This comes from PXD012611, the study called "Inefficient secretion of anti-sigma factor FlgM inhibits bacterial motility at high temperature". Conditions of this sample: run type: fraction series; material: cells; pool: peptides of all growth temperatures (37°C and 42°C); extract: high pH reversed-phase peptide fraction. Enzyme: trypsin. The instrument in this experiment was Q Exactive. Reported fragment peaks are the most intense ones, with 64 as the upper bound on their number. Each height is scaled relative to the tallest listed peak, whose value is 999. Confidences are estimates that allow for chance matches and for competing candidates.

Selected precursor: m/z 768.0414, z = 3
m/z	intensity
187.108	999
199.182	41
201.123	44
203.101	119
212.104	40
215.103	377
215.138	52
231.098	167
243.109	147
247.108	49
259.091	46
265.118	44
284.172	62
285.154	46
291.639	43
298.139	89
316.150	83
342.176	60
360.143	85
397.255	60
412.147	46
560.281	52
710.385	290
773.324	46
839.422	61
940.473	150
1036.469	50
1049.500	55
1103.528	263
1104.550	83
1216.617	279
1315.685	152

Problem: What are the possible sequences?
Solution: DVTEEEGNIVIYTEPTDLHK
Probability correct: 99%
Runners-up: none in contention

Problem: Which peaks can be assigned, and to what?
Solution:
* 284.172 = y2+ +HK
* 397.255 = y3+ +L
* 710.385 = y6+ +PTD
* 839.422 = y7+ +E
* 940.473 = y8+ +T
* 1103.528 = y9+ +Y
* 1216.617 = y10+ +I
* 1315.685 = y11+ +V
* 215.103 = b2+ +DV
* 316.150 = b3+ +T
* 298.139 = b3-H2O+
* 187.108 = a2+
* 201.123 = int. VT
* 203.101 = int. TE-CO
* 231.098 = int. TE
* 247.108 = int. YT-H2O
* 259.091 = int. EE
* 265.118 = int. YT
* 285.154 = int. GNI

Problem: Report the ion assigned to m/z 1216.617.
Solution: The peak at m/z 1216.617 belongs to y10+, i.e. the last 10 residues (IYTEPTDLHK), charge 1+.

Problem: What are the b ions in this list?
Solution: b2 and b3.

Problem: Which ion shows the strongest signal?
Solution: That's a2+ at m/z 187.108, in other words the first 2 residues (DV), charge 1+, minus CO.